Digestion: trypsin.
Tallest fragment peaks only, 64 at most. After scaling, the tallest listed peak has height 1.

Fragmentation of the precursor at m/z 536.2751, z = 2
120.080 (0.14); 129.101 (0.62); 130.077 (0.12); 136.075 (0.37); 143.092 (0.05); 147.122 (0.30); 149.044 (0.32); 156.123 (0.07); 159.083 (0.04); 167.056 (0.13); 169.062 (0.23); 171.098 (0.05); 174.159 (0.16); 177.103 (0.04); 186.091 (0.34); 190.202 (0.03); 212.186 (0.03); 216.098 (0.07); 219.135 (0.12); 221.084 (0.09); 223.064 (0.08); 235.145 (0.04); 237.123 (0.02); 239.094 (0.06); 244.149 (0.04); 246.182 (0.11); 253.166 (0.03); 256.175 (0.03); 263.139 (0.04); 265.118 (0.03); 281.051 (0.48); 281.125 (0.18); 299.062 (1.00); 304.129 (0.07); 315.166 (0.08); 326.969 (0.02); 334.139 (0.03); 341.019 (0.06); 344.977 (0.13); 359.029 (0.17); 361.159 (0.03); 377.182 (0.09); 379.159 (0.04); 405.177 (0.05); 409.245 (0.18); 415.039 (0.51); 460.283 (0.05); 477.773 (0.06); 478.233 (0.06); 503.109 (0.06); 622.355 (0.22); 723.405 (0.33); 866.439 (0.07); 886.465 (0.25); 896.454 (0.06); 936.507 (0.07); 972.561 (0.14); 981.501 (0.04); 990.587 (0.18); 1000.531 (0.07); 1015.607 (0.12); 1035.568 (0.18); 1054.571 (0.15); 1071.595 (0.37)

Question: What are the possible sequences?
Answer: ANYTNVYVK
Estimated confidence: 99%

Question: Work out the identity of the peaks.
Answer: 129.101 -> y1-H2O; 136.075 -> imm Y; 169.062 -> b2-NH3; 246.182 -> y2; 409.245 -> y3; 622.355 -> y5; 723.405 -> y6; 886.465 -> y7